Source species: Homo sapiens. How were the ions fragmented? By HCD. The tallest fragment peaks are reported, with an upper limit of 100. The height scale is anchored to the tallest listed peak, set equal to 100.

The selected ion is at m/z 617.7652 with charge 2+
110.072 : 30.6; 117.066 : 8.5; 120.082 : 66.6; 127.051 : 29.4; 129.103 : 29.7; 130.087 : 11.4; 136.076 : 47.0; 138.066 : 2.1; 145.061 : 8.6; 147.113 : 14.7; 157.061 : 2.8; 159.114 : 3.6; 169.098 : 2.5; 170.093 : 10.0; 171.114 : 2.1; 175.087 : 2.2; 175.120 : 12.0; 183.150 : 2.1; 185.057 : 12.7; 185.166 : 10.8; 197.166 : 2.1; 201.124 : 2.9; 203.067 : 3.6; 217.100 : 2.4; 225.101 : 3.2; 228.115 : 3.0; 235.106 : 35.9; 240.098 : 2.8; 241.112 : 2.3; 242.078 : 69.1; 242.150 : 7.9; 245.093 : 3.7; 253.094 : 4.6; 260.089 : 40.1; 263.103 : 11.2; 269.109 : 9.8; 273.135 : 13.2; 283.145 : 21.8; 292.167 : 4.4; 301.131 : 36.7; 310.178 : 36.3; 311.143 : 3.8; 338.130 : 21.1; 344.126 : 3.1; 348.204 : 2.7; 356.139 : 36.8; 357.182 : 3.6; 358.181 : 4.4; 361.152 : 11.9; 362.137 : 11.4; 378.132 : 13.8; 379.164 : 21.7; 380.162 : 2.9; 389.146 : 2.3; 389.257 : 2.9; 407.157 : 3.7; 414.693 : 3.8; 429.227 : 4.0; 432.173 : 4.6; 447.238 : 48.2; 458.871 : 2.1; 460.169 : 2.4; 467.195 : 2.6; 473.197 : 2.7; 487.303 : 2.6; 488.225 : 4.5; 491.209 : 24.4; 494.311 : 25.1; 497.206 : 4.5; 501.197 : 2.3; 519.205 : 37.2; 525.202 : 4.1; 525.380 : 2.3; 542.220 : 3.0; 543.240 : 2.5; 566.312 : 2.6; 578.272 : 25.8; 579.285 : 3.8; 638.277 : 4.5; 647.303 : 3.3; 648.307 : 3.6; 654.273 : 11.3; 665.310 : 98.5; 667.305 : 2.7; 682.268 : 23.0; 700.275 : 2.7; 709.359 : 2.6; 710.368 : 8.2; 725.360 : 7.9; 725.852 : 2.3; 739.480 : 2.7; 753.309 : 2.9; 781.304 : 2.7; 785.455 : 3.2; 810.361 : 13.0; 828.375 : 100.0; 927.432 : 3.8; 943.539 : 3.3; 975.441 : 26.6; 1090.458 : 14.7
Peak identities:
* 147.113 = y1 +K
* 310.178 = y2 +Y
* 447.238 = y3 +H
* 578.272 = y4 +M
* 665.310 = y5 +S
* 828.375 = y6 +Y
* 414.693 = y6++
* 975.441 = y7 +F
* 488.225 = y7++
* 145.061 = b2 +GS
* 260.089 = b3 +D
* 407.157 = b4 +F
* 129.103 = y1-H2O
* 130.087 = y1-NH3
* 292.167 = y2-H2O
* 429.227 = y3-H2O
* 647.303 = y5-H2O
* 810.361 = y6-H2O
* 127.051 = b2-H2O
* 242.078 = b3-H2O
* 389.146 = b4-H2O
* 117.066 = a2
* 379.164 = a4
* 185.057 = internal-SD-H2O
* 203.067 = internal-SD
* 241.112 = internal-MH-CO
* 263.103 = internal-DF
* 269.109 = internal-MH
* 273.135 = internal-HY-CO
* 283.145 = internal-FY-CO
* 301.131 = internal-HY
* 311.143 = internal-FY
* 338.130 = internal-SMH-H2O
* 356.139 = internal-SMH
* 432.173 = internal-MHY
* 519.205 = internal-YSMH
* 110.072 = imm(H)
* 120.082 = imm(F)
* 136.076 = imm(Y)
Putative IDs:
  GSDFYSMHYK: 99%
Modified residues: none
Bonds covered: 8 of 9
Source protein: Archaemetzincin-2 (AMZ2, Q86W34)
Organism: Homo sapiens